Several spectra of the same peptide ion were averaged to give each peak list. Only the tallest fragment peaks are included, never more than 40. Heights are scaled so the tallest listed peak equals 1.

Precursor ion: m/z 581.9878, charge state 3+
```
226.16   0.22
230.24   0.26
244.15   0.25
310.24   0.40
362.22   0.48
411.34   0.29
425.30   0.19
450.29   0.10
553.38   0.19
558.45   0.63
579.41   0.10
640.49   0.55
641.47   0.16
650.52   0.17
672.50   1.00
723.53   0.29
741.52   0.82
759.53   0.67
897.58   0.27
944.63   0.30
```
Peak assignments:
m/z 672.50: y6
m/z 759.53: b7
m/z 944.63: b9 +AN
m/z 230.24: y2-H2O
m/z 897.58: y8-NH3
m/z 411.34: b4-NH3
m/z 640.49: b6-H2O
m/z 741.52: b7-H2O
Rank 1: KLSVETTANQDPLVTK
Conf.: 90%
Modified residues: none; Chemical formula: C75H130N20O27; Monoisotopic mass: 1742.9414 Da; Share of listed intensity explained: 57%; Bond coverage: 3 of 15

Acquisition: Derived from Zea mays. Dissociation method: HCD. MS2 resolution: low (0.5 m/z tolerance).